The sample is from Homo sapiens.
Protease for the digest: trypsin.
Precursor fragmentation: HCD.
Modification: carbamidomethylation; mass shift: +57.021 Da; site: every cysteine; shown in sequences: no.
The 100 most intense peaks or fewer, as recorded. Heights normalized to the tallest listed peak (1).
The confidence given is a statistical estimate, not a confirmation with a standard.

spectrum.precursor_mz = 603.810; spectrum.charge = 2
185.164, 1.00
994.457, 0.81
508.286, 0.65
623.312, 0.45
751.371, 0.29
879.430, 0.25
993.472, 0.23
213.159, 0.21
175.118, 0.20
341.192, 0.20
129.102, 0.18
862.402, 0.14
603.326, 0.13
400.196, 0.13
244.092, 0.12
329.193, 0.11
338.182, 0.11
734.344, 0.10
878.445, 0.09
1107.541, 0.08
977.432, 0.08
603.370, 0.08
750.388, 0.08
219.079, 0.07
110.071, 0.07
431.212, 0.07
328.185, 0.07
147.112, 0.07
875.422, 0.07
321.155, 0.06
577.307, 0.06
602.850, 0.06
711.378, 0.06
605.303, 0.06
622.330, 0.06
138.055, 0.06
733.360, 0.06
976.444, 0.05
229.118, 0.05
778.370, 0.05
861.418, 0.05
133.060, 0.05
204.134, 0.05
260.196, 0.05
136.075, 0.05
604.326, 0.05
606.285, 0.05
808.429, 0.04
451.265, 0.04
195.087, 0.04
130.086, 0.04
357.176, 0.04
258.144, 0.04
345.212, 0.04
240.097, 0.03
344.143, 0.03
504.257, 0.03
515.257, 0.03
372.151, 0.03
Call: VIDQQN[Deamidated]GLYR (confidence 0.99)
Modified residues: deamidation on N6
Formula: C52H83N15O18
Calculated mass: 1205.6041 Da
Bonds covered: 9 of 9
Species: Homo sapiens
Precursor neutral mass: 1205.605 Da
Residues whose order the peaks leave open: none
Peak labels: y1+ at 175.118 | y2+ at 338.182 | y3+ at 451.265 | y4+ at 508.286 | y5+ at 623.312 | y6+ at 751.371 | y7+ at 879.430 | y8+ at 994.457 | y9+ at 1107.541 | b2+ at 213.159 | b3+ at 328.185 | y2-NH3+ at 321.155 | y5-NH3+ at 606.285 | y6-NH3+ at 734.344 | y7-NH3+ at 862.402 | y8-H2O+ at 976.444 | y8-NH3+ at 977.432 | a2+ at 185.164 | internal-ID at 229.118 | internal-DQ at 244.092 | internal-IDQ at 357.176 | internal-DQQ at 372.151 | immonium Y at 136.075